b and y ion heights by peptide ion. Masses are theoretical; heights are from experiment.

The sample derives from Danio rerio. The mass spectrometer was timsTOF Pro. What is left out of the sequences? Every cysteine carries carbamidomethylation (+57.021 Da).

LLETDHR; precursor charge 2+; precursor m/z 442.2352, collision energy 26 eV
227.175: 0.08 <b2+>
312.178: 0.32 <y2+>
356.218: 0.03 <b3+>
427.205: 0.12 <y3+>
457.266: 0.05 <b4+>
528.253: 0.29 <y4+>
572.293: 0.04 <b5+>
657.295: 1.00 <y5+>
770.379: 0.31 <y6+>

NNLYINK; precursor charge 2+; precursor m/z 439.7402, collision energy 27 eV
147.113: 0.20 <y1+>
229.093: 0.15 <b2+>
261.156: 0.11 <y2+>
342.177: 0.20 <b3+>
374.240: 0.45 <y3+>
505.241: 0.15 <b4+>
537.303: 1.00 <y4+>
650.387: 0.11 <y5+>
764.430: 0.12 <y6+>

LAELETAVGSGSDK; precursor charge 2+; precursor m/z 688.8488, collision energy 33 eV
262.140: 0.74 <y2+>
314.171: 1.00 <b3+>
406.193: 0.58 <y4+>
493.225: 0.37 <y5+>
550.247: 0.77 <y6+>
556.298: 0.35 <b5+>
649.315: 0.56 <y7+>
720.352: 0.48 <y8+>
821.400: 0.61 <y9+>
950.443: 0.61 <y10+>
1063.527: 0.16 <y11+>
1192.569: 0.18 <y12+>

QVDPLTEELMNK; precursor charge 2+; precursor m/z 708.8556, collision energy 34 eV
228.134: 0.74 <b2+>
343.161: 0.44 <b3+>
505.280: 1.00 <y4+>
634.323: 0.12 <y5+>
654.346: 0.39 <b6+>
763.365: 0.39 <y6+>
864.413: 0.78 <y7+>
977.497: 0.12 <y8+>
1074.550: 0.46 <y9+>
1156.555: 0.26 <b10+>
1189.577: 0.29 <y10+>
1270.598: 0.14 <b11+>

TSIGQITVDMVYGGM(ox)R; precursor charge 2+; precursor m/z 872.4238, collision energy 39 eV
302.171: 0.26 <b3+>
359.193: 0.45 <b4+>
436.197: 0.75 <y4+>
487.251: 0.93 <b5+>
599.261: 1.00 <y5+>
600.335: 0.54 <b6+>
698.329: 0.55 <y6+>
701.383: 0.25 <b7+>
800.451: 0.44 <b8+>
829.370: 0.17 <y7+>
915.478: 0.32 <b9+>
944.396: 0.54 <y8+>
1043.465: 0.42 <y9+>
1046.519: 0.30 <b10+>
1144.513: 0.39 <y10+>
1145.587: 0.13 <b11+>
1257.597: 0.32 <y11+>